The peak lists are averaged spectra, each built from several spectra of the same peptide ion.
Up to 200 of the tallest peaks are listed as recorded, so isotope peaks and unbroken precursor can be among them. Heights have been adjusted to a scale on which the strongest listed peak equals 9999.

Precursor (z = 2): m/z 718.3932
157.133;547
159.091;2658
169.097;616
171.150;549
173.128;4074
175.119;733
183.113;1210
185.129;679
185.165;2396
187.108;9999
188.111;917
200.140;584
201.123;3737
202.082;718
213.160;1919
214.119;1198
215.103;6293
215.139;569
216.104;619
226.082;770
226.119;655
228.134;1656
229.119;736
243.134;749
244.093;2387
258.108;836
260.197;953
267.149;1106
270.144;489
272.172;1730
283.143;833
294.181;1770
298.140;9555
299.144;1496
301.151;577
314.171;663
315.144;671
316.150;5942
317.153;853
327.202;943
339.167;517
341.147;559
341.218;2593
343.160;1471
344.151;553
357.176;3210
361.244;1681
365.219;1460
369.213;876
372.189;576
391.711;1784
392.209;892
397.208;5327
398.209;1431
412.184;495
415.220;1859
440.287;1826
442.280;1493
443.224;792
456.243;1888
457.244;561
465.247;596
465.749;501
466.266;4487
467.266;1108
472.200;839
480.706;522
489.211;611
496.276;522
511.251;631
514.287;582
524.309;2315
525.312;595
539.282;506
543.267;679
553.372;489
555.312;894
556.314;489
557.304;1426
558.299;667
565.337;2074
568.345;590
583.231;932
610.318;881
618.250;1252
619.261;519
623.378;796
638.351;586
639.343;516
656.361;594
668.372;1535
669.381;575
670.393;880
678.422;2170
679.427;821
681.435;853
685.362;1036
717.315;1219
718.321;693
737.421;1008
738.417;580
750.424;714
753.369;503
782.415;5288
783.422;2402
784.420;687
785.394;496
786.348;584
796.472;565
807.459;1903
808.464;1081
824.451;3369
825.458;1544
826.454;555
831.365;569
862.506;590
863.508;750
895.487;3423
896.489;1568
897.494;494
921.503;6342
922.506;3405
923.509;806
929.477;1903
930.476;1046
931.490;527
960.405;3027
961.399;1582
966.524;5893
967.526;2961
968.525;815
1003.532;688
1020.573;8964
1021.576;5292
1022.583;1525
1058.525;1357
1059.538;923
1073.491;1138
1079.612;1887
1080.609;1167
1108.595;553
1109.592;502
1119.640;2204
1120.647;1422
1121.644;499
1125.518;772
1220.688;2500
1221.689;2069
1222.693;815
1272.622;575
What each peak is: 260.197 y2, 361.244 y3, 524.309 y4, 623.378 y5, 737.421 y6, 369.213 y6 2+, 824.451 y7, 895.487 y8, 966.524 y9, 1079.612 y10, 244.093 b2, 357.176 b3, 226.082 b2-H2O, 339.167 b3-H2O, 1058.525 b10-NH3, 525.312 y4 M+1, 738.417 y6 M+1, 825.458 y7 M+1, 826.454 y7 M+2, 896.489 y8 M+1, 897.494 y8 M+2, 967.526 y9 M+1, 968.525 y9 M+2, 1059.538 b10-NH3 M+1, 1080.609 y10 M+1
Top candidate: NELIAASNVYTIK [confident, 99%]
Calculated monoisotopic mass: 1434.7718 Da
Share of listed intensity explained: 18%
Backbone bonds with an ion: 10 of 12
Protein match: Respiratory nitrate reductase 1 alpha chain (narG, P09152)
Taxon: Escherichia coli
Stretches of unproven order: N1-E2, I12-K13

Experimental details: The sample under study is from Escherichia coli. Dissociation method: HCD.